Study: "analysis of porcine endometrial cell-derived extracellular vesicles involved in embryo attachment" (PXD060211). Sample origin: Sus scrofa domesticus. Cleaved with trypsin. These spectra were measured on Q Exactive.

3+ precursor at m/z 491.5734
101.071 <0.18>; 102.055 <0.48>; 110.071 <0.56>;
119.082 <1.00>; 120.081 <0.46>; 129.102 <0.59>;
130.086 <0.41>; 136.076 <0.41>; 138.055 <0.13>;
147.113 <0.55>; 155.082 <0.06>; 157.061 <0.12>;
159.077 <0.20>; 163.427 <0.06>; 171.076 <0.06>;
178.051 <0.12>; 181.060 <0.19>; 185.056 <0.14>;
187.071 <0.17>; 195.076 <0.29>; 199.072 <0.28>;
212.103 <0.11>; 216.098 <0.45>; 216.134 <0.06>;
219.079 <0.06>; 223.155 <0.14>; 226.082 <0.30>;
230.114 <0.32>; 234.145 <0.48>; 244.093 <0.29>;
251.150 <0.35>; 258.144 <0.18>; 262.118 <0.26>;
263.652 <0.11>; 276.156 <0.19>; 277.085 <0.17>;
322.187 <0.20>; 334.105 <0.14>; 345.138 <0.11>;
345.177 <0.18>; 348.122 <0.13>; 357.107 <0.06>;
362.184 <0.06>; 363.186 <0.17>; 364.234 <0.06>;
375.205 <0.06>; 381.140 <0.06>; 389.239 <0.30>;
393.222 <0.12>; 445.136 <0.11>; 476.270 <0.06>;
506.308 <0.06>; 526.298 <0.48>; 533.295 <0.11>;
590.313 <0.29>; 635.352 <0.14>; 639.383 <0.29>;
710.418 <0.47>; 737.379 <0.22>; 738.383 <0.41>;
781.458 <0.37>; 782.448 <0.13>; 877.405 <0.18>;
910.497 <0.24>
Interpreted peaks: 147.11 is y1+ | 276.16 is y2+ | 389.24 is y3+ | 526.30 is y4+ | 263.65 is y4++ | 639.38 is y5+ | 710.42 is y6+ | 781.46 is y7+ | 910.50 is y8+ | 230.11 is b2+ | 345.14 is b3+ | 129.10 is y1-H2O+ | 130.09 is y1-NH3+ | 258.14 is y2-H2O+ | 212.10 is b2-H2O+ | 322.19 is internal ALH | 334.11 is internal DAM[Oxidation] | 348.12 is internal AM[Oxidation]E | 364.23 is internal LHL | 393.22 is internal AALH | 101.07 is Imm-Q | 102.06 is Imm-E | 110.07 is Imm-H
Candidates, best first:
1. TQDAM[Oxidation]EAALHLEK, 99%
Mods: oxidation on M5
Mass error: +0.5 ppm
Share of listed intensity explained: 43%
Stretches of unproven order: T1-Q2, A4-M5
Likely also present: NEFNLESK/2 at m/z 490.74, with 234.15 is y2+ | 244.09 is b2+ | 363.19 is y3+ | 476.27 is y4+ | 590.31 is y5+ | 737.38 is y6+